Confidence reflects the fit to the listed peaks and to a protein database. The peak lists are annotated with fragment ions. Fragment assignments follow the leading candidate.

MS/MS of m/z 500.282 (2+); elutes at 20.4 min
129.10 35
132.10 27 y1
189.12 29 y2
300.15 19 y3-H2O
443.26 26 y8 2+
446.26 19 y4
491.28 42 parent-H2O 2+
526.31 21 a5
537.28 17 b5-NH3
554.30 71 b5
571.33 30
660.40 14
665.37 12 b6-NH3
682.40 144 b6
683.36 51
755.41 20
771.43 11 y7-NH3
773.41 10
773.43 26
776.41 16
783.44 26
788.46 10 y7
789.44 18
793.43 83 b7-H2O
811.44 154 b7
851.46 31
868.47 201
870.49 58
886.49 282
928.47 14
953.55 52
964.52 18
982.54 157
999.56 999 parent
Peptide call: NPRSVKEGL (99%)
Elemental formula: C42H74N14O14
Backbone bonds with an ion: 6 of 8
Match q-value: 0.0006
Protein: Dynein axonemal assembly factor 19 (DNAAF19, Q8IW40)
Residues: 203-211
Species: Homo sapiens
Measured neutral mass: 998.549 Da
Stretches of unproven order: R3-V5

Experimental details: Organism: Homo sapiens. There was no protease digestion in this experiment. MS instrument: Q Exactive.